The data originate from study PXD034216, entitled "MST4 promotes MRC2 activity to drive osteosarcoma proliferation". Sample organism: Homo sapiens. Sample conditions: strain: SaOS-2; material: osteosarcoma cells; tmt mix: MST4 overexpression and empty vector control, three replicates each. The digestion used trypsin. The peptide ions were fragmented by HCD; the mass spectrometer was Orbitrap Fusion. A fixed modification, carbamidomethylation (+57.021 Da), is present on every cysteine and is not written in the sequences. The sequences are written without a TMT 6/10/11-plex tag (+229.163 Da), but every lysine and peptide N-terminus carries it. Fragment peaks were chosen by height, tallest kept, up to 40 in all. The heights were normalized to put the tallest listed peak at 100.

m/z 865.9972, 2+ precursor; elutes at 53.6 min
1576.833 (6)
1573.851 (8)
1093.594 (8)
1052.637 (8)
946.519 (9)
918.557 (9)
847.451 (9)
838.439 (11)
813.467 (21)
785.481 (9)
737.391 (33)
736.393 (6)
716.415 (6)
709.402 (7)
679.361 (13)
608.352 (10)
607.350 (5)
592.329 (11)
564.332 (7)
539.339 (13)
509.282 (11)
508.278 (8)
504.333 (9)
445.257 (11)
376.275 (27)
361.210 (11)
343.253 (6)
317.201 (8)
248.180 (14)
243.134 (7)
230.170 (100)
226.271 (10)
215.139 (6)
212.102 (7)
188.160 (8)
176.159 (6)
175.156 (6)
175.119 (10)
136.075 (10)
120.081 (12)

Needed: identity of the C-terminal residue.
Residue: lysine (K).

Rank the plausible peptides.
SQFSPAVFVYK
How sure: secure

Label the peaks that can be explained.
  376.28 y1
  539.34 y2
  785.48 y4
  1052.64 y7
  317.20 b1
  445.26 b2
  592.33 b3
  679.36 b4
  847.45 b6
  946.52 b7
  1093.59 b8
  564.33 a3
  120.08 imm F
  136.08 imm Y
  230.17 intact tag